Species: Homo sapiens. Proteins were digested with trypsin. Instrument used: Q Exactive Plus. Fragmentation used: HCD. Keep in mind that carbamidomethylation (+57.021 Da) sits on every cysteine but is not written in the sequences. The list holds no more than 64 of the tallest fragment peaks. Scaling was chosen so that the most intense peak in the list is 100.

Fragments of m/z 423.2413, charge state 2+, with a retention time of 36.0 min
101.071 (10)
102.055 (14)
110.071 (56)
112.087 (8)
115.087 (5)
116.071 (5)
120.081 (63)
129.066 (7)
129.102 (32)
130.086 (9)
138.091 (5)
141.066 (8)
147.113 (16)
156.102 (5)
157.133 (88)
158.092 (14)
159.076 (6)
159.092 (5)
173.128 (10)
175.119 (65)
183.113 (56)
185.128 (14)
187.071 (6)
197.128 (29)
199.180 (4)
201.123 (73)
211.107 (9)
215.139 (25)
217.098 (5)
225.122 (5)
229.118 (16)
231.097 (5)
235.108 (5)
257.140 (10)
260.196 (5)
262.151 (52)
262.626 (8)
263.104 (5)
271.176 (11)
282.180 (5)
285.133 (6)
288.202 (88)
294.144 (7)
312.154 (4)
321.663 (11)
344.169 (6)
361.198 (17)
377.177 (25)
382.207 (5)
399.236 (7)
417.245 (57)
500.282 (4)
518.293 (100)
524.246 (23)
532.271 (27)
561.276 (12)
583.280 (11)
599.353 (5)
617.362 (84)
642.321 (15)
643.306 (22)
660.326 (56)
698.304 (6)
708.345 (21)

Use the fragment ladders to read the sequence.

The neutral mass calculated from the precursor m/z 423.2413 and charge 2+ is 844.468 Da.

In the y series, reading runs from the C-terminus and begins at water plus a proton (19.018):
y1 175.119: +156.101 = R
y2 288.202: +113.083 = L/I
y3 417.245: +129.043 = E
y4 518.293: +101.048 = T
y5 617.362: +99.069 = V
Last y ion to whole peptide (MH+): 228.11 = a gap that fits D + L/I, or E + V (order open)

Reading, N- to C-terminus: {228.11}VTELR (unresolved stretches are given as masses). Any L could be I.

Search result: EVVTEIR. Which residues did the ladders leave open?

228.11 = EV (calculated 228.111)
The peptide's calculated mass is 844.465 Da.

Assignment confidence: firm, 99%
Fragment assignments: y4 518.29; y2 288.20; y5 617.36; a2 201.12; y1 175.12; y3 417.25; b2 229.12; a1 102.06; y1-NH3 158.09; y2-NH3 271.18; b2-H2O 211.11; imm. R-NH3 112.09; y3-H2O 399.24; y5-H2O 599.35; y4-H2O 500.28